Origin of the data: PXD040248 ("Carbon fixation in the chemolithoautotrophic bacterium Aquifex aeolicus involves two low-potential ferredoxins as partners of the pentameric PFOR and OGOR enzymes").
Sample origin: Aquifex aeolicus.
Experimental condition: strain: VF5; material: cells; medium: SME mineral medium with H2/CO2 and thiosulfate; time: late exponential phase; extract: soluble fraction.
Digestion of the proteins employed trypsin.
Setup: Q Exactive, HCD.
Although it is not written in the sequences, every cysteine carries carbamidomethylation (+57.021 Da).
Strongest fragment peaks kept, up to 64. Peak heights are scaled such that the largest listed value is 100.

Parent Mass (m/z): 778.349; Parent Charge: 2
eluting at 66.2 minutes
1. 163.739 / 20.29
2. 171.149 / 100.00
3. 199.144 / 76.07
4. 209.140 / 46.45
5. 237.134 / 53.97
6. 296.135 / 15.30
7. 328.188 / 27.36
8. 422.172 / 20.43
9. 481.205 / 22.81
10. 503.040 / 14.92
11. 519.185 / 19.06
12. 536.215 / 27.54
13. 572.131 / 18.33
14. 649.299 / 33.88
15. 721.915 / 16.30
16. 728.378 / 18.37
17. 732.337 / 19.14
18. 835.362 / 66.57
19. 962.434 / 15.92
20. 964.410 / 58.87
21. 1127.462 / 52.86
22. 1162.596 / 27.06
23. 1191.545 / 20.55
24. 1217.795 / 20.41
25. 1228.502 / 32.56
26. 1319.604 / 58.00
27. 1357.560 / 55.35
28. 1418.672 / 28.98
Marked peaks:
| m/z | ion |
|---|---|
| 171.149 | a2 |
| 199.144 | b2 |
| 328.188 | b3 |
| 422.172 | y3 |
| 519.185 | y4-NH3 |
| 536.215 | y4 |
| 649.299 | y5 |
| 835.362 | y7 |
| 964.410 | y8 |
| 1127.462 | y9 |
| 1357.560 | y11 |
Ranking: {"VVETYEGELNCDK": "99%"}
Elemental formula: C65H102N16O26S; Theoretical neutral mass: 1554.6872 Da; Matched intensity: 54%; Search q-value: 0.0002; From protein: tRNA pseudouridine synthase B (truB, O66922); Residues: 85-97; Taxon: Aquifex aeolicus